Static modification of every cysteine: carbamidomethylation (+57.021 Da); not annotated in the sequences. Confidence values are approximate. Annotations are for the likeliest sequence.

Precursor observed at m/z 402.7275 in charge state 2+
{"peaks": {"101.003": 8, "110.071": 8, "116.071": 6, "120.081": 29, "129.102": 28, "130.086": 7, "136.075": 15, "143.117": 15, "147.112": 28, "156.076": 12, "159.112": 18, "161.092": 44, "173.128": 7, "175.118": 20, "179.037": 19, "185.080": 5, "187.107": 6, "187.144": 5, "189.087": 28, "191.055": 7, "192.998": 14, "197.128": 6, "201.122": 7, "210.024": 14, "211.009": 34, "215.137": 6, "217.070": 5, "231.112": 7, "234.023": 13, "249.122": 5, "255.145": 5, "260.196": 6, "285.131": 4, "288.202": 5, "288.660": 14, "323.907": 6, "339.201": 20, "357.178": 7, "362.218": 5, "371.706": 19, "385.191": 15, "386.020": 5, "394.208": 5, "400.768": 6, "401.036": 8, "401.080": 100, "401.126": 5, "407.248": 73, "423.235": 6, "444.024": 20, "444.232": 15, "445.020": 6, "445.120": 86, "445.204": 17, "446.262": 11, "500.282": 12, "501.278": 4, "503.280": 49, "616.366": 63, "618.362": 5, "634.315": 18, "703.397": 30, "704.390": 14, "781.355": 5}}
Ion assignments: 147.112: y_1 +K; 260.196: y_2 +I; 446.262: y_4 +DA; 503.280: y_5 +G; 616.366: y_6 +L; 703.397: y_7 +S; 189.087: b_2 +TS; 129.102: y_1-18; 130.086: y_1-17; 161.092: a_2; 394.208: precursor-17^2; 357.178: int LGDA
What it could be:
1. TSLGDAIK	secure, 99%
PTMs: none
Formula: C34H61N9O13
Theoretical neutral mass: 803.4389 Da
Explained intensity: 28%
Bonds covered: 6 of 7
From protein: Hemoglobin subunit gamma-2 (HBG2, P69892)
Measured neutral mass: 803.440 Da
Specificity: one end was not made by the enzyme
Order not shown by the fragments: D5-A6

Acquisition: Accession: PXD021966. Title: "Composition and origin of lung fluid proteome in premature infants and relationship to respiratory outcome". In terms of species, the sample is from Homo sapiens. Digestion was done with trypsin. MS/MS on Q Exactive, fragmentation by HCD.